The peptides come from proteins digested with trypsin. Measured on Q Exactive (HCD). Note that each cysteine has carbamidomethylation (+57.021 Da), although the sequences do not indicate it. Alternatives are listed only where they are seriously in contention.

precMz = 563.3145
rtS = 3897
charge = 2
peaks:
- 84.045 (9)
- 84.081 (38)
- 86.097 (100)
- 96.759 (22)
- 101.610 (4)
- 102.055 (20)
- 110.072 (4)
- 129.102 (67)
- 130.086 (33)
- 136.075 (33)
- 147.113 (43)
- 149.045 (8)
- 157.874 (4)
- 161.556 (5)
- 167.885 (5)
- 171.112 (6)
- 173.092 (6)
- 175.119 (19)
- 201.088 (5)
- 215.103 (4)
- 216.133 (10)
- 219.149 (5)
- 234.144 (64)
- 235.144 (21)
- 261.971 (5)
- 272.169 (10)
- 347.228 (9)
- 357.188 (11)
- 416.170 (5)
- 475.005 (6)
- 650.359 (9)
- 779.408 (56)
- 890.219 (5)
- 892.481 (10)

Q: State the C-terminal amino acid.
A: Lysine, K.

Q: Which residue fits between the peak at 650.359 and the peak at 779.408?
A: The residue mass of glutamate (E) is 129.043, which matches the gap of 129.049.

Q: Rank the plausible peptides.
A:
#1 EARPPVEISK	0.98

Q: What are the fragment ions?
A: 84.045: immonium E-H2O; 84.081: immonium K-NH3; 86.097: immonium L/I; 102.055: a1; 129.102: y1-H2O; 130.086: y1-NH3; 147.113: y1; 173.092: a2; 201.088: b2; 216.133: y2-H2O; 234.144: y2; 347.228: y3; 357.188: b3; 650.359: b6; 779.408: b7; 892.481: b8